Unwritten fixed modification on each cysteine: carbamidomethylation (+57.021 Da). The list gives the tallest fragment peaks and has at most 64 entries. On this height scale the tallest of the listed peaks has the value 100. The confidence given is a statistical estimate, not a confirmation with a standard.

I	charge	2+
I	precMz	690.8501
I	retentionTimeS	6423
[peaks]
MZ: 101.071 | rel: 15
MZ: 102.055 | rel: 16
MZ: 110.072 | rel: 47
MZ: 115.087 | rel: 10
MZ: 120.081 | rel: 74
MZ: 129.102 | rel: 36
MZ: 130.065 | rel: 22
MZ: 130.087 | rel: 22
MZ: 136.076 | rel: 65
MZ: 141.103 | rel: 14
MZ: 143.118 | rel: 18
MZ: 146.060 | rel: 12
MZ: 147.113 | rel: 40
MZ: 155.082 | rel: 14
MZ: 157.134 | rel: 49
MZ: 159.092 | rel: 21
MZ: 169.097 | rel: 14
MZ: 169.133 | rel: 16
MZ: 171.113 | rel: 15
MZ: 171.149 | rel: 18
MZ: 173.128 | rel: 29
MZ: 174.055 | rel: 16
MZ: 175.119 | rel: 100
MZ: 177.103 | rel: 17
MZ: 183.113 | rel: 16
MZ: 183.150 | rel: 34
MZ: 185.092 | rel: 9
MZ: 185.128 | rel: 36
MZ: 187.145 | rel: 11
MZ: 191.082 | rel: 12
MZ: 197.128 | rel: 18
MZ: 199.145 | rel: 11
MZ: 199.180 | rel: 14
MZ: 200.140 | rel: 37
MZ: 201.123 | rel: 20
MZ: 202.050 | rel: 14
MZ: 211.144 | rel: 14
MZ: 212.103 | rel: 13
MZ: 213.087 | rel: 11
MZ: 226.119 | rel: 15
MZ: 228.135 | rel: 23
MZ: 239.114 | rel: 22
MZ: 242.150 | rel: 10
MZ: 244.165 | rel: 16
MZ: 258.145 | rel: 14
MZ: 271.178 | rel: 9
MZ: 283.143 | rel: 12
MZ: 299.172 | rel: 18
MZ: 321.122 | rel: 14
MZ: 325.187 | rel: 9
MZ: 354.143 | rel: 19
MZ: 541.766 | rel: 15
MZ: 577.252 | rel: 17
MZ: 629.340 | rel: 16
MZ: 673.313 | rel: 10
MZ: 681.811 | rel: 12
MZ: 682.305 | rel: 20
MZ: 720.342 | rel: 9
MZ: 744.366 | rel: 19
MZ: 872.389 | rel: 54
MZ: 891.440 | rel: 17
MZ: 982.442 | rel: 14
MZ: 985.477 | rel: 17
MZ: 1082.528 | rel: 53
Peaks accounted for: 175.12 = y1 +R; 872.39 = y7; 985.48 = y8 +I; 1082.53 = y9 +P; 541.77 = y9(2+); 185.13 = b2 +AL; 299.17 = b3 +N; 157.13 = a2; 271.18 = a3; 325.19 = LNP internal; 120.08 = Imm-F; 136.08 = Imm-Y
Possible identities:
* ALNPIGNTYFDR | 90%
Formula: C62H93N17O19 | Error: +1.7 ppm | Explained intensity: 35% | Bond coverage: 5 of 11 | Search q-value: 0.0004 | Protein: Lysozyme-like protein 3 (lys-3, Q9XXS1) | Protein's organism: Caenorhabditis elegans | Measured neutral mass: 1379.686 Da | Order not shown by the fragments: A1-L2, G6-D11

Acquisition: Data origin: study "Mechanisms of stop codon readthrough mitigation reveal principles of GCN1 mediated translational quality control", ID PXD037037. The study covers Caenorhabditis elegans and Homo sapiens. Protease for the digest: trypsin. The spectra come from Q Exactive HF, and fragmentation was by HCD.